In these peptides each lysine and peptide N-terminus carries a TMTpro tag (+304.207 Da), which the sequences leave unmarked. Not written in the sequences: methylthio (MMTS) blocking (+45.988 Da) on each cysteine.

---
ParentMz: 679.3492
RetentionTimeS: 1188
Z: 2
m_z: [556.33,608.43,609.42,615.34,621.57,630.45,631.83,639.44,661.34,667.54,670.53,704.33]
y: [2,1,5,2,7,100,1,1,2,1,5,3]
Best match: ASAST[Phospho]PQRR
Estimated probability: 50%
Runners-up: ASAS[Phospho]TPQRR [5%]; AS[Phospho]ASTPQRR [5%]
Too few site-determining ions to place the modification firmly.
Observed mass: 1356.684 Da
Annotated peaks (first sequence):
  556.33 y4
  621.57 b4
  630.45 precursor-H3PO4^2
  639.44 y5-H3PO4
  670.53 precursor-H2O^2
  704.33 b5-H3PO4

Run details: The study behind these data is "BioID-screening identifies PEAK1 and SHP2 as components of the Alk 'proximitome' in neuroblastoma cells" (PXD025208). Sample source (organism): Homo sapiens. Conditions of this sample: strain: neuroblastoma cell line expressing inducible ALK-BirA*; material: cells; extract: streptavidin pull-down of biotinylated proteins. Protease for the digest: trypsin. Data were collected with CID fragmentation on Orbitrap Fusion Lumos. The fragment scans are low resolution (about ±0.5 m/z).